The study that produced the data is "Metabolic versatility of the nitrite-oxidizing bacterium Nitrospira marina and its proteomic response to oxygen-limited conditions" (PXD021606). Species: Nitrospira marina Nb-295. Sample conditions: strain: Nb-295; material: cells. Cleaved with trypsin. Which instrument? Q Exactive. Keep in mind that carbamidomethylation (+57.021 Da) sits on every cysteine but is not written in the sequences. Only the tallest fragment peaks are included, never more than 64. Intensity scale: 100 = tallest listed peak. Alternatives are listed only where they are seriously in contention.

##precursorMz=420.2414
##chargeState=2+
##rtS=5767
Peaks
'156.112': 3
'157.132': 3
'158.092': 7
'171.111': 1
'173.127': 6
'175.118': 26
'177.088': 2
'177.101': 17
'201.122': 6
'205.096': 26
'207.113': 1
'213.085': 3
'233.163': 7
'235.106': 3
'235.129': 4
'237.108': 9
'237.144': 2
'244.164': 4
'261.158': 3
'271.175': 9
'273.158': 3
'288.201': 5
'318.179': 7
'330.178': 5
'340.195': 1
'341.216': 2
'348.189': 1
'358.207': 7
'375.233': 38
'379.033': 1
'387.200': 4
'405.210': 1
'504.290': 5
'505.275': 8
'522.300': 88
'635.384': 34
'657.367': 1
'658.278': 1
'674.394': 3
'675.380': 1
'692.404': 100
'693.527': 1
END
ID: FGLFSIR
Confidence: 99%
Modifications: none
Precursor mass error: -2.2 ppm
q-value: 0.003
Assigned peaks: 158.092 y(1)-NH3 | 171.111 int. GL | 173.127 int. SI-CO | 175.118 y(1) | 177.101 a(2) | 201.122 int. SI | 205.096 b(2) | 207.113 int. FS-CO | 233.163 int. LF-CO | 235.106 int. FS | 261.158 int. LF | 271.175 y(2)-NH3 | 288.201 y(2) | 318.179 b(3) | 330.178 int. LFS-H2O | 348.189 int. LFS | 358.207 y(3)-NH3 | 375.233 y(3) | 405.210 int. GLFS | 504.290 y(4)-H2O | 505.275 y(4)-NH3 | 522.300 y(4) | 635.384 y(5) | 674.394 y(6)-H2O | 675.380 y(6)-NH3 | 692.404 y(6)